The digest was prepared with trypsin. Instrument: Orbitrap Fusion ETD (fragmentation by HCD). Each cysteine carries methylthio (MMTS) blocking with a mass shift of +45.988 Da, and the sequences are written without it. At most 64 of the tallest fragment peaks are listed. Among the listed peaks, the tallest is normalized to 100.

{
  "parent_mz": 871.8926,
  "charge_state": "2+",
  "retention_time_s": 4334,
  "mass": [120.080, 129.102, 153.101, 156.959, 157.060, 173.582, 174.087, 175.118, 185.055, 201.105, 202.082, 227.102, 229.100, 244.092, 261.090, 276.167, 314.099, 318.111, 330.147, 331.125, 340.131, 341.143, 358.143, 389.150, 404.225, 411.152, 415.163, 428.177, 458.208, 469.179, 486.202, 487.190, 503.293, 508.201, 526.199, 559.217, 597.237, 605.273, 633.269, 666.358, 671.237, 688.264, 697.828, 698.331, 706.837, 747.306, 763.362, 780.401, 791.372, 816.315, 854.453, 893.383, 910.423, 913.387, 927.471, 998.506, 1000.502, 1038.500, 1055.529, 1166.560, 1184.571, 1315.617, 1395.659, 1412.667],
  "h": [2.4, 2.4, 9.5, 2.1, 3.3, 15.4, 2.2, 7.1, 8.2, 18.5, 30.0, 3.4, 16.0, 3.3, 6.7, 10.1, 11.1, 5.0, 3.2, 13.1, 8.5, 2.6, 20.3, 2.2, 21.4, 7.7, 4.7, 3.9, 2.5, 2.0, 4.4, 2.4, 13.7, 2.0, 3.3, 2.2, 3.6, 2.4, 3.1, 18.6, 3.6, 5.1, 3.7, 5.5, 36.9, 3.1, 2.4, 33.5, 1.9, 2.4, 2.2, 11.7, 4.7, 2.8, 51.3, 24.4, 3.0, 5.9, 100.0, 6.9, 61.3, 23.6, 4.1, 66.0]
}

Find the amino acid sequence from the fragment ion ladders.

Precursor m/z 871.8926 at 2+ works out to 1741.771 Da neutral mass.

Beginning at water plus a proton (19.018), read the y ions from the C-terminus:
y1 175.118: +156.100 = R
y2 276.167: +101.049 = T
y3 404.225: +128.058 = Q
y4 503.293: +99.068 = V
y5 666.358: +163.065 = Y
y6 780.401: +114.043 = N
y7 927.471: +147.070 = F
y8 998.506: +71.035 = A
y9 1055.529: +57.023 = G
y10 1184.571: +129.042 = E
y11 1315.617: +131.046 = M
y12 1412.667: +97.050 = P
Gap from the last y ion to MH+: 330.11 = an unresolved gap

b ladder as read from the N-terminus, with a proton (1.007) as the base:
b2 202.082: +201.075 = a gap consistent with N + S
b3 331.125: +129.043 = E
b4 428.177: +97.052 = P
b5 559.217: +131.040 = M
b6 688.264: +129.047 = E
b(n) 816.315: +128.051 = a gap consistent with Q, or A + G

That gives [gap 201.075]EPMEGAFNYVQTR; these steps do not settle the rest.

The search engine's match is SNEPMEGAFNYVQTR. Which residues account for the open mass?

Gap 201.075 -> SN (201.075)
Total: 1741.773 Da calculated, 1741.771 Da from the precursor.

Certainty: 99%
Peaks accounted for:
- Imm-F, 120.080
- a_2, 174.087
- y_1, 175.118
- b_2-NH3, 185.055
- PM-CO internal, 201.105
- b_2, 202.082
- EP internal, 227.102
- PM internal, 229.100
- NE internal, 244.092
- ME internal, 261.090
- y_2, 276.167
- b_3-NH3, 314.099
- MEG internal, 318.111
- b_3, 331.125
- EPM-H2O internal, 340.131
- NEP internal, 341.143
- EPM internal, 358.143
- MEGA internal, 389.150
- y_3, 404.225
- b_4-NH3, 411.152
- PMEG internal, 415.163
- b_4, 428.177
- PMEGA internal, 486.202
- EPME internal, 487.190
- y_4, 503.293
- b_5, 559.217
- PMEGAF internal, 633.269
- y_5, 666.358
- b_6-NH3, 671.237
- b_6, 688.264
- y_12-H2O++, 697.828
- y_12-H2O++ 13C, 698.331
- y_12++, 706.837
- y_6, 780.401
- b_8, 816.315
- y_7, 927.471
- y_8, 998.506
- y_9-NH3, 1038.500
- y_9, 1055.529
- y_10-H2O, 1166.560
- y_10, 1184.571
- y_11, 1315.617
- y_12, 1412.667